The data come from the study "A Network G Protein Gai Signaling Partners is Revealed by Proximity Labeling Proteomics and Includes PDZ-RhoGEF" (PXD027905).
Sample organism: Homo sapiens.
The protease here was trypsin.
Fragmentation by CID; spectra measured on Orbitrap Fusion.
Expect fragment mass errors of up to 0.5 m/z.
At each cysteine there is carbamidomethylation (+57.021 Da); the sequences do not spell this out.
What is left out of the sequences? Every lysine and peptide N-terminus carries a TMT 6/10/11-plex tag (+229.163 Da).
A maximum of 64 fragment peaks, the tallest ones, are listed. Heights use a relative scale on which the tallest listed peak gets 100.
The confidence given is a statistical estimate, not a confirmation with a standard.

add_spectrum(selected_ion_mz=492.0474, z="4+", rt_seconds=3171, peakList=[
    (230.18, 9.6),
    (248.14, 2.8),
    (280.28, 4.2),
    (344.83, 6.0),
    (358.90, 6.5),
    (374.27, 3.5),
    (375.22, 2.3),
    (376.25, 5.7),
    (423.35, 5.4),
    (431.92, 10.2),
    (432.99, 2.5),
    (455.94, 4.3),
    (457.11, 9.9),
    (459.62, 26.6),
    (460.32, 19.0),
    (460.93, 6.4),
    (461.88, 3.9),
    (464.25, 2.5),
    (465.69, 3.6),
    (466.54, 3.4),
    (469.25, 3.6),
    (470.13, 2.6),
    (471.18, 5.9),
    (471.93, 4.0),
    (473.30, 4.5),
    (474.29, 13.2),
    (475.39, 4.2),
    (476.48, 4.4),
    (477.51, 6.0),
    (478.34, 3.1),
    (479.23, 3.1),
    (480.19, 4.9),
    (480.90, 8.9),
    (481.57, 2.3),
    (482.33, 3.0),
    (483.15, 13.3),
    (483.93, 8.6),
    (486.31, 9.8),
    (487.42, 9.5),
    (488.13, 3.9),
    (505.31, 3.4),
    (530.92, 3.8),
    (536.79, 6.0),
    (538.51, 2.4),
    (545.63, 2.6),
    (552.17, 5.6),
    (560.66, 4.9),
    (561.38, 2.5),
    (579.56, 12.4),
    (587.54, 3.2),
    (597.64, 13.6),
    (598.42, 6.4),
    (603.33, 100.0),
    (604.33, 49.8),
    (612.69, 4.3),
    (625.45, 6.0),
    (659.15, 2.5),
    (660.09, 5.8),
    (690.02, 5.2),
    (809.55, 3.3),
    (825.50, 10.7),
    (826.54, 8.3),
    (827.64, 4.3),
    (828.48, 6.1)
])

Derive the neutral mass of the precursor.
The neutral mass is 1964.160 Da, from (m/z − 1.00728) × 4.

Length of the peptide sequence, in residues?
Length: 8 residues.

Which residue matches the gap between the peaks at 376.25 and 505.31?
A difference of 129.06 is observed; it matches glutamate (E), residue mass 129.04.

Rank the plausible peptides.
KEEEEKEK
Confidence: secure, 99%

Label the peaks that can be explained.
ion	m/z
y1	376.25
y3^2	431.92
y7^3	460.32
y2	505.31
b1	587.54

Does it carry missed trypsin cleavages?
Missed cleavages: 2; C-terminal to K1 and K6.

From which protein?
Coiled-coil domain-containing protein 112 (CCDC112, Q8NEF3), residues 295 to 302 (not unique: other genes encoding it, 1).